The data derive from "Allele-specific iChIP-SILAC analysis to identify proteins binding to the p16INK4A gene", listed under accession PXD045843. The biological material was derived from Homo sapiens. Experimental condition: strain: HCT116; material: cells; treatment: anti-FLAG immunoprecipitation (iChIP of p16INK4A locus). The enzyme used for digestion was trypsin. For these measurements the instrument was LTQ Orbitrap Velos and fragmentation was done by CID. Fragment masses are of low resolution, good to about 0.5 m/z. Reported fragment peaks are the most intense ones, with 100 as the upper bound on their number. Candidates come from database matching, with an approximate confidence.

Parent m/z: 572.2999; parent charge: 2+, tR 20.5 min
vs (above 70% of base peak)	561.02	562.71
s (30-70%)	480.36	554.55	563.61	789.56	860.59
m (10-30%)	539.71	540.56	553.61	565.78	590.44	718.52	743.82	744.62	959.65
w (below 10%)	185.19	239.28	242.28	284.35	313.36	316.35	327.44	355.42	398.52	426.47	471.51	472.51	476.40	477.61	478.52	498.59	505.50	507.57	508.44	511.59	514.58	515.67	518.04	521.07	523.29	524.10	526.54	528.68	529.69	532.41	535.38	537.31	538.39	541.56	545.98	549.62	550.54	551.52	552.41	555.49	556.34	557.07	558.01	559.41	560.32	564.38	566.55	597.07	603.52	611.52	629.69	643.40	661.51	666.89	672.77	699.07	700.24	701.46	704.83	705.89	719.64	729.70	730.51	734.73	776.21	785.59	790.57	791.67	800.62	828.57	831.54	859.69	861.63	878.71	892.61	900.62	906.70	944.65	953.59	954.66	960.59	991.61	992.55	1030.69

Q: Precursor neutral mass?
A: 1142.585 Da, i.e. (m/z − 1.00728) × 2.

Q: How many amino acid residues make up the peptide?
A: Length: 10 residues.

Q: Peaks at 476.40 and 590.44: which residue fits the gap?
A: Taking the difference yields 114.04, in agreement with asparagine (N), residue mass 114.04.

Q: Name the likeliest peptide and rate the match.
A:
  IAVAAQNC[+57.0215]YK[+6.0201] (99%)

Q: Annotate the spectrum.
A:
284.35	b3
316.35	y2
327.44	a4
355.42	b4
426.47	b5
476.40	y3
480.36	y8++
554.55	b6
555.49	b6 isotope
590.44	y4
718.52	y5
719.64	y5 isotope
789.56	y6
790.57	y6 isotope
828.57	b8
860.59	y7
861.63	y7 isotope
959.65	y8
960.59	y8 isotope
991.61	b9
992.55	b9 isotope
1030.69	y9